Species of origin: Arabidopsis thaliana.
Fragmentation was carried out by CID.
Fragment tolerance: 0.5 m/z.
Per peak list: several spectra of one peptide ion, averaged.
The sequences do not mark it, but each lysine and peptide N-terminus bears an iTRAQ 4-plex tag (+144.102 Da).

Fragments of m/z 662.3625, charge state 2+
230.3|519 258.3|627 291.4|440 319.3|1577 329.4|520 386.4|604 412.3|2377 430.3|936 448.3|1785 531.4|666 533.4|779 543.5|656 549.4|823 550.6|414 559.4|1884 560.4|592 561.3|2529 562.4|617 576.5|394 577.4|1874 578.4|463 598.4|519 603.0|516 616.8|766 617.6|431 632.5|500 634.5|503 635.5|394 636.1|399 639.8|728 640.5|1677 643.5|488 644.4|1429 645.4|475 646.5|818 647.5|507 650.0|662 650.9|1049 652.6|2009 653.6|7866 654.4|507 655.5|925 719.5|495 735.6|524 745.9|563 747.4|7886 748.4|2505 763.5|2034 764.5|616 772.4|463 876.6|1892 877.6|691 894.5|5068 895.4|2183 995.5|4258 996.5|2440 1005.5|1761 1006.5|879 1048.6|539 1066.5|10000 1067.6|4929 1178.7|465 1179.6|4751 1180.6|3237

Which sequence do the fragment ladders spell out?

The precursor sits at m/z 662.3625 with charge 2+, so the neutral mass is 1322.710 Da.

y ladder (C-terminus first), start = water + proton (19.018):
y ion 319.3: +300.3 = possibly H + Y, or N + W
y ion 448.3: +129.0 = E
y ion 561.3: +113.0 = L/I
y ion 747.4: +186.1 = W
y ion 894.5: +147.1 = F
y ion 995.5: +101.0 = T
y ion 1066.5: +71.0 = A
Taking the last y ion from MH+ leaves 257.2 = L/I with the terminal +144.10

The b series goes from the N-terminus, and its starting value is a proton (1.007):
b1 258.3: +257.3 = L/I with the terminal +144.10
b2 329.4: +71.1 = A
b3 430.3: +100.9 = T
b4 577.4: +147.1 = F
b5 763.5: +186.1 = W
b6 876.6: +113.1 = L/I
b7 1005.5: +128.9 = E
The last b ion falls 300.2 short of MH+ minus water, which corresponds to possibly H + Y, or N + W

Putting the steps together: LATFWLE[300.3 Da]. This is not a full sequence. L stands for leucine or isoleucine, which have the same mass.

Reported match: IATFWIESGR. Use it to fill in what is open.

The gap of 300.3 is SGR, calculated 300.155.
Calculated mass 1322.710 Da; observed 1322.710 Da.

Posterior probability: 99%
Fragment ions: 319.3 y3+, 448.3 y4+, 561.3 y5+, 747.4 y6+, 894.5 y7+, 995.5 y8+, 1066.5 y9+, 258.3 b1+, 329.4 b2+, 430.3 b3+, 577.4 b4+, 763.5 b5+, 876.6 b6+, 1005.5 b7+, 543.5 y5-H2O+, 1048.6 y9-H2O+, 412.3 b3-H2O+, 559.4 b4-H2O+, 230.3 a1+, 549.4 a4+, 735.6 a5+, 653.6 parent-H2O++, 562.4 y5+ iso1, 578.4 b4+ iso1, 748.4 y6+ iso1, 764.5 b5+ iso1, 895.4 y7+ iso1, 996.5 y8+ iso1, 1006.5 b7+ iso1, 1067.6 y9+ iso1